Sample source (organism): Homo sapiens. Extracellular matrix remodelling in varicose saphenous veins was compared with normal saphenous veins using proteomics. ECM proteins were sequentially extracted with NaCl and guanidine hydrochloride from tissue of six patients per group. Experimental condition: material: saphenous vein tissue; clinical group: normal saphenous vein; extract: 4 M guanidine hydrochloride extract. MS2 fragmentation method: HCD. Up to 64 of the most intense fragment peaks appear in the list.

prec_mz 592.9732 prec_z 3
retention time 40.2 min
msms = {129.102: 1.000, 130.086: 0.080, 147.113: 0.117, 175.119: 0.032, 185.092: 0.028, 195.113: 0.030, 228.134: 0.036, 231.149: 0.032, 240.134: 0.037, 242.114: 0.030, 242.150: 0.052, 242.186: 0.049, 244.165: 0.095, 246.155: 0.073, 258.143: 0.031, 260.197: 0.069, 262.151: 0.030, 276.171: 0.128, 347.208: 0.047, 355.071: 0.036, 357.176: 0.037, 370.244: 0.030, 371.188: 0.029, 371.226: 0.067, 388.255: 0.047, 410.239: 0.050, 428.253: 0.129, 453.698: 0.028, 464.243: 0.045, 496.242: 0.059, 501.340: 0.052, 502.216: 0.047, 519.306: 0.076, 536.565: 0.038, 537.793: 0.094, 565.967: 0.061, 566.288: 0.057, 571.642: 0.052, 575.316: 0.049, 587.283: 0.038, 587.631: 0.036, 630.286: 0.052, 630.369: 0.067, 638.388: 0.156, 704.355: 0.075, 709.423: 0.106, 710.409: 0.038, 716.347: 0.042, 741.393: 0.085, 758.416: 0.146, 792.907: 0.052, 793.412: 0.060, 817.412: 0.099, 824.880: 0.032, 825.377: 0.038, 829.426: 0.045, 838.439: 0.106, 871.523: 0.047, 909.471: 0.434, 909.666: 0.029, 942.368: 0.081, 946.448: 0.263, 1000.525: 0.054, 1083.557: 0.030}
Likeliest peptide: KDEEKM[+15.9949]ELQEIQLK, weak; KDEEKM[+15.9949]EIQEIQLK, weak
These differ only by I and L, which have the same mass.
Ions assigned (best match): y1-H2O (129.102) | y1-NH3 (130.086) | y1 (147.113) | y2-H2O (242.186) | y2 (260.197) | y3-H2O (370.244) | y3-NH3 (371.226) | y3 (388.255) | b7++ (453.698) | y4 (501.340) | b4 (502.216) | p-CH4SO+++ (571.642) | y7 (871.523)